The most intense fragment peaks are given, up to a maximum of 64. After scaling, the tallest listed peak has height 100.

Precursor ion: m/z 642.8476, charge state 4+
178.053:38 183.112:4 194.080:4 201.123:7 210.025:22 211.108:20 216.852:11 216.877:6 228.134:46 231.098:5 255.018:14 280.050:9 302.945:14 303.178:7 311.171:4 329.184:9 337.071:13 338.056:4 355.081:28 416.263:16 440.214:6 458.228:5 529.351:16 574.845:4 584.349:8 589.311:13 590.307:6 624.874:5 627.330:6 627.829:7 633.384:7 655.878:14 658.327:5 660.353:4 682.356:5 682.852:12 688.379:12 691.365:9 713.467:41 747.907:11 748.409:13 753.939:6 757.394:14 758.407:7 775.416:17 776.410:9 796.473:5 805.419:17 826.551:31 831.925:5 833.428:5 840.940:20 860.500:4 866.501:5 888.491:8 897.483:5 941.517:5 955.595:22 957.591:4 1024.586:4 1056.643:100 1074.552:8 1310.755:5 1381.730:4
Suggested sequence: GRVFEVSLADLQNDEVAFRKFK
ID confidence: 90%
Modifications: none | Chemical formula: C116H182N32O34 | Explained intensity: 26% | Bonds covered: 10 of 21 | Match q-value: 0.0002 | Precursor neutral mass: 2567.361 Da | Residues whose order the peaks leave open: G1-E5, N13-D14, E15-V16, A17-K22
Assigned peaks:
| m/z | ion |
|---|---|
| 589.31 | b5 |
| 627.33 | y10^2 |
| 627.83 | y10^2 iso1 |
| 682.36 | y11-H2O^2 |
| 682.85 | y11-NH3^2 |
| 688.38 | b6 |
| 691.37 | y11^2 |
| 747.91 | y12^2 |
| 748.41 | y12^2 iso1 |
| 757.39 | b7-H2O |
| 775.42 | b7 |
| 796.47 | y6 |
| 805.42 | y13^2 |
| 831.93 | y14-H2O^2 |
| 840.94 | y14^2 |
| 860.50 | a8 |
| 888.49 | b8 |
| 897.48 | y15^2 |
| 941.52 | b9-H2O |
| 1024.59 | y8 |
| 1074.55 | b10 |
| 1381.73 | y11 |
Another precursor seems to contribute: VQTEIALLLQR, charge 2, m/z 642.39; its peaks: b2 228.13, y2 303.18, b3 329.18, y3 416.26, b4 458.23, y6 713.47, y7 826.55, y8 955.60, y9 1056.64

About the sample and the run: The origin of the sample is Homo sapiens. The protease here was trypsin. Instrument: Q Exactive HF; fragmentation: HCD.